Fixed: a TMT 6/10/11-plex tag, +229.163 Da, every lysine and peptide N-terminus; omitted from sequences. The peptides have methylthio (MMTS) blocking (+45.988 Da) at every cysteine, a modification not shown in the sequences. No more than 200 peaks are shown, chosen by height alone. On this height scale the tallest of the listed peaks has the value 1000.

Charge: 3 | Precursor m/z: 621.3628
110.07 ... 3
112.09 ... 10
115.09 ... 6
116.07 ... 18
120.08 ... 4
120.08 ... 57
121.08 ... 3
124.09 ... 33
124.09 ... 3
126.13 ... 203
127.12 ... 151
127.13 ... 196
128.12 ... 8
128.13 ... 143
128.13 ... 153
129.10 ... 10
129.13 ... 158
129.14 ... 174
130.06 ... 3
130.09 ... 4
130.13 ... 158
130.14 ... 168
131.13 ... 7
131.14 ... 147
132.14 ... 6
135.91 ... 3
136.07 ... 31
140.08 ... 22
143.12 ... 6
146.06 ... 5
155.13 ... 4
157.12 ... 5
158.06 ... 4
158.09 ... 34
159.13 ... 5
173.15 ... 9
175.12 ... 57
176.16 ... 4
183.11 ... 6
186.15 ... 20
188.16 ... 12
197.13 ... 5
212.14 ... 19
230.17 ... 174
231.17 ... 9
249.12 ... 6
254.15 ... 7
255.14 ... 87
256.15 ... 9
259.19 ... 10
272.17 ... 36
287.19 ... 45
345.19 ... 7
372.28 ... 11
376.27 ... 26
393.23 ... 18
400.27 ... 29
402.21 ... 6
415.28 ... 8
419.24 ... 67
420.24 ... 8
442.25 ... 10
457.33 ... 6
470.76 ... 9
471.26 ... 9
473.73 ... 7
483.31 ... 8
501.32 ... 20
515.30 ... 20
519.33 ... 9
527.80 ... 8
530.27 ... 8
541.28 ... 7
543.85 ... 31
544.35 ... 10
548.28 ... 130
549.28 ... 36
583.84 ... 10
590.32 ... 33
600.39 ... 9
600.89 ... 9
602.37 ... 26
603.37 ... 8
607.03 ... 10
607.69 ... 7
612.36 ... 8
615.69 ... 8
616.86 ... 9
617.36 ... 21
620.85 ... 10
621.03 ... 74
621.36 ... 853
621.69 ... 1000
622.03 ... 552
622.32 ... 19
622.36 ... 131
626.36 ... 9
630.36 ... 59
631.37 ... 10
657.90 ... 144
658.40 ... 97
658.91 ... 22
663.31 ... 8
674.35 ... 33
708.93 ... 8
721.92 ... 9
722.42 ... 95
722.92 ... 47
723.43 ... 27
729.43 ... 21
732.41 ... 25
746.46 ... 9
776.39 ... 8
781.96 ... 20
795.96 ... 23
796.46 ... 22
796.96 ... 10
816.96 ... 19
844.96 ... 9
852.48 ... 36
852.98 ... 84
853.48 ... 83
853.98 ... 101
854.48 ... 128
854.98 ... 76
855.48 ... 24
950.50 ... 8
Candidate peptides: {"GLTEVKIDEFPR": 0.99}
Mods: only the fixed ones; Molecular formula: C79[13C]8H142N18[15N]2O24; Theoretical neutral mass: 1861.0715 Da; Precursor mass error: -2.6 ppm; Backbone bonds with an ion: 11 of 11; Observed mass: 1861.067 Da
Peak labels: R-17 immonium at 112.09; F immonium at 120.08; F immonium+i at 121.08; reporter at 126.13; reporter at 127.12; reporter at 127.13; reporter at 128.12; reporter at 128.13; reporter at 128.13; reporter at 129.13; reporter at 129.14; reporter at 130.13; reporter at 130.14; reporter at 131.13; reporter at 131.14; reporter+i at 132.14; y_1-17 at 158.09; y_1 at 175.12; whole tag at 230.17; whole tag+i at 231.17; y_2-17 at 255.14; y_2-17+i at 256.15; a_1 at 259.19; y_2 at 272.17; b_1 at 287.19; a_2 at 372.28; b_2 at 400.27; y_3-17 at 402.21; y_3 at 419.24; y_3+i at 420.24; int(VK) at 457.33; b_3-18 at 483.31; b_3 at 501.32; y_4-18 at 530.27; b_6(2+) at 543.85; b_6(2+)+i at 544.35; y_4 at 548.28; y_4+i at 549.28; b_7(2+) at 600.39; b_7(2+)+i at 600.89; a_4 at 602.37; a_4+i at 603.37; b_4-18 at 612.36; precursor-17(3+) at 615.69; y_8(2+) at 616.86; precursor(3+) at 621.36; precursor(3+)+i at 621.69; precursor(3+)+2i at 622.03; precursor(3+)+3i at 622.36; b_4 at 630.36; b_4+i at 631.37; b_8(2+) at 657.90; b_8(2+)+i at 658.40; b_8(2+)+2i at 658.91; y_5 at 663.31; b_9(2+) at 722.42; b_9(2+)+i at 722.92; b_9(2+)+2i at 723.43; b_5 at 729.43; y_6 at 776.39; b_10(2+) at 795.96; b_10(2+)+i at 796.46; b_10(2+)+2i at 796.96

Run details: The study's record names Mus musculus and Rattus norvegicus. Cleavage enzyme: trypsin. Instrument = Q Exactive HF.